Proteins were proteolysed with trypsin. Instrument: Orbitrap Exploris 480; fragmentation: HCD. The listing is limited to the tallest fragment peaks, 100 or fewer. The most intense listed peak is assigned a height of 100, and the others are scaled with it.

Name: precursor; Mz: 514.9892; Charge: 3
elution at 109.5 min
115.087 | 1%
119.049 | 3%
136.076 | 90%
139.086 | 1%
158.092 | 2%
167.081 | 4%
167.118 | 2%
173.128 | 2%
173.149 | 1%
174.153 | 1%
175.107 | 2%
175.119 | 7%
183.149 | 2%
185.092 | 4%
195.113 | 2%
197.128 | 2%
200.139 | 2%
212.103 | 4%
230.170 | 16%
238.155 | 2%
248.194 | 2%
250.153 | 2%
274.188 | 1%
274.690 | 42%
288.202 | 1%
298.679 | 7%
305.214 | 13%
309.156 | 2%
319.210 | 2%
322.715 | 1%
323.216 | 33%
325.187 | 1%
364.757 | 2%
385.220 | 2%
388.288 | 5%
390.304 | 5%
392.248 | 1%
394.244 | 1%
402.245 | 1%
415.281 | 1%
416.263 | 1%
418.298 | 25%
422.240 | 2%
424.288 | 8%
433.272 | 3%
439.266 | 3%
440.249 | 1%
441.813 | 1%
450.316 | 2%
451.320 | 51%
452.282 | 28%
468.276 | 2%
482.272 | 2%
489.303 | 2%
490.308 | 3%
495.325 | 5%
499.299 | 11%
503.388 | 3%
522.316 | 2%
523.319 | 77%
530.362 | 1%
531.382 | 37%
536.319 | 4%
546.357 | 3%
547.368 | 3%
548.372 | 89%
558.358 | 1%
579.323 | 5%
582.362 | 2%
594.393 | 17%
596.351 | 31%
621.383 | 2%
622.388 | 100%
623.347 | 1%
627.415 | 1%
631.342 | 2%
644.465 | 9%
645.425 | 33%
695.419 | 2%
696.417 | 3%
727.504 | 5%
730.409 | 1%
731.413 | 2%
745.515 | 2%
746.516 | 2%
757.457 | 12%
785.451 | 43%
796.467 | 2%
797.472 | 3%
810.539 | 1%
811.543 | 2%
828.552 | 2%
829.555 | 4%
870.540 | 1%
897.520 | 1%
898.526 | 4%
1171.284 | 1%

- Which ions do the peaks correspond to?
  451.320: y1 +K[TMTpro] | 548.372: y2 +P | 274.690: y2++ | 645.425: y3 +P | 323.216: y3++ | 452.282: b1 +[TMTpro]-F | 523.319: b2 +A | 622.388: b3 +V | 785.451: b4 +Y | 530.362: y2-H2O | 627.415: y3-H2O | 424.288: a1 | 495.325: a2 | 594.393: a3 | 757.457: a4 | 167.118: int. PP-CO | 195.113: int. PP | 136.076: imm. Y | 305.214: tag ion

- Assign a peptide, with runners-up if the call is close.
  [TMTpro]-FAVYLPPK[TMTpro]
Estimated confidence: 99%
Also possible: nothing close
Another precursor seems to contribute: [TMTpro]-ILITTVPPNLR [z=3] - 175.119: y1 | 288.202: y2 | 402.245: y3 | 499.299: y4 | 531.382: b2 | 596.351: y5 | 644.465: b3 | 695.419: y6 | 745.515: b4 | 796.467: y7 | 897.520: y8